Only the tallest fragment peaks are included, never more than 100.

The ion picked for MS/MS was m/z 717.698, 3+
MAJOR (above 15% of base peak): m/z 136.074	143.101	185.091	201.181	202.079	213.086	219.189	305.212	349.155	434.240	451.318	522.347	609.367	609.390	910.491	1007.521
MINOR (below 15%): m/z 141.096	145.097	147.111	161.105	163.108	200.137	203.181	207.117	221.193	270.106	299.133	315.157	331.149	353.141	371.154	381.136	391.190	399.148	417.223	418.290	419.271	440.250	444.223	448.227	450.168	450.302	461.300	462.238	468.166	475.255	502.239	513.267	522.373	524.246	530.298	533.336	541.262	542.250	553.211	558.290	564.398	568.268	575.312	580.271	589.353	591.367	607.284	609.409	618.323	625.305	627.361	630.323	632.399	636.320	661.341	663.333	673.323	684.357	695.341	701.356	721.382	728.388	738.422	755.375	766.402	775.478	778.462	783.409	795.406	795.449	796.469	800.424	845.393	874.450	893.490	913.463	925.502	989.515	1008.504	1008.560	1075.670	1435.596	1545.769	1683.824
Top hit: FSNLIGSVYYPDGESAK[+304.2054]
Est. probability: 99%
Other possibilities: none in contention
Mods: an iTRAQ 8-plex tag on K17
Theoretical neutral mass: 2150.0839 Da
Explained intensity: 41%
Bond coverage: 10 of 16
Precursor neutral mass: 2150.072 Da
Residues the ladder does not order: F1-N3, G6-Y10
Annotated peaks:
  136.074 immonium Y
  207.117 a2
  270.106 int PDG
  305.212 tag ion
  349.155 b3
  399.148 int PDGE
  434.240 a4
  444.223 b4-H2O
  451.318 y1
  462.238 b4
  522.347 y2
  558.290 b5-NH3
  575.312 b5
  591.367 y3-H2O
  609.390 y3
  701.356 b7-H2O
  738.422 y4
  795.449 y5
  800.424 b8-H2O
  910.491 y6
  989.515 y7-H2O
  1007.521 y7

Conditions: The sample derives from Arachis hypogaea. Sample conditions: run type: fraction series; material: shell; extract: high-pH reversed-phase peptide fraction; itraq channels: mixed treatment conditions. The proteins were cleaved with trypsin. Recorded on TripleTOF 5600.